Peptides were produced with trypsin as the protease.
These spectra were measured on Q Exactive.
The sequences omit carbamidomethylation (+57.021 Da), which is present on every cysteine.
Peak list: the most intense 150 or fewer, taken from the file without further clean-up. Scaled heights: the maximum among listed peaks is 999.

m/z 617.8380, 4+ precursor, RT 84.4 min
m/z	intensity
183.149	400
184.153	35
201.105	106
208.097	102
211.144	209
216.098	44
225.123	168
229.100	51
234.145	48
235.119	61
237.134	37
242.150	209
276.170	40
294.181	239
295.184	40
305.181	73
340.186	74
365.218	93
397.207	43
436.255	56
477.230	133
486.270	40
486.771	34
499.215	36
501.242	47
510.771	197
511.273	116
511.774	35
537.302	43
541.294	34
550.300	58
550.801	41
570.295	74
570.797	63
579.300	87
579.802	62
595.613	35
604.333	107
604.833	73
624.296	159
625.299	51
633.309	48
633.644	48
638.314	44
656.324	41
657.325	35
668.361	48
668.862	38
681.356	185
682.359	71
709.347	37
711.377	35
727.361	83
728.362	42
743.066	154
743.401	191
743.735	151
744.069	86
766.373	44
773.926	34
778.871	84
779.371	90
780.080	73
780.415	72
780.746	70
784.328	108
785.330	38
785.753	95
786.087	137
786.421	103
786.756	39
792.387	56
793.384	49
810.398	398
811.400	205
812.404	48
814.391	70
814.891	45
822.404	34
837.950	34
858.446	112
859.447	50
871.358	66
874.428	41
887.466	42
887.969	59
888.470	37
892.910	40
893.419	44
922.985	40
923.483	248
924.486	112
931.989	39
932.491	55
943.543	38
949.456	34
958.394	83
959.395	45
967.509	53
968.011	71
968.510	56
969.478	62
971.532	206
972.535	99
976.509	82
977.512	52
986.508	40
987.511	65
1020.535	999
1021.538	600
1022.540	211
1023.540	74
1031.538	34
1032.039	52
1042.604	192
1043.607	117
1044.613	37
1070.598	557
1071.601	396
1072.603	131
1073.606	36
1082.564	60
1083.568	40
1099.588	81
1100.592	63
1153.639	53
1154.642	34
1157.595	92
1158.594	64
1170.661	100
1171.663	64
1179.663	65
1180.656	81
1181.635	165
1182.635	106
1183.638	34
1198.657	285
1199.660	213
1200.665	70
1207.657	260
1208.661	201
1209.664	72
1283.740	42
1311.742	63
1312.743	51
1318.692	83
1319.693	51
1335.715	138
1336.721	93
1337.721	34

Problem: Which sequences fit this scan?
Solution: IQSQERPLFLVHPIEGSTAAFK
Probability correct: 0.95

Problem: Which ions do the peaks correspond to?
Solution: internal-QS 216.098 | b2-NH3 225.123 | internal-HP 235.119 | internal-VH 237.134 | b2 242.150 | y2-H2O 276.170 | y2 294.181 | y2 13C 295.184 | internal-PIE 340.186 | y3 365.218 | internal-PIEG 397.207 | y4 436.255 | internal-SQER 501.242 | y10++ 510.771 | y10++ 13C 511.273 | y10++ 13C2 511.774 | y5 537.302 | b9-H2O++ 541.294 | b9++ 550.300 | b9++ 13C 550.801 | y11-H2O++ 570.295 | y11-H2O++ 13C 570.797 | y11++ 579.300 | y11++ 13C 579.802 | y7 681.356 | y7 13C 682.359 | y20+++ 743.066 | y20+++ 13C 743.401 | y20+++ 13C2 743.735 | y20+++ 13C3 744.069 | y21+++ 785.753 | y21+++ 13C 786.087 | y21+++ 13C2 786.421 | y21+++ 13C3 786.756 | y8-H2O 792.387 | y8-H2O 13C 793.384 | y8 810.398 | y8 13C 811.400 | y8 13C2 812.404 | b7-NH3 822.404 | y9 923.483 | y9 13C 924.486 | y10 1020.535 | y10 13C 1021.538 | y10 13C2 1022.540 | y10 13C3 1023.540 | a9 1071.601 | a9 13C 1072.603 | a9 13C2 1073.606 | b9-NH3 1082.564 | b9-NH3 13C 1083.568 | b9 1099.588 | b9 13C 1100.592 | y11 1157.595 | y11 13C 1158.594 | a11 1283.740 | b11 1311.742 | b11 13C 1312.743
Likely interfering peptide: LPMPNLRDELHHSGWNACSSCFGDASK, charge 5, m/z 618.08; its peaks: b2 211.144 | y2 234.145 | y3 305.181 | y5 477.230 | y6 624.296 | y7 784.328 | y8 871.358 | y9 958.394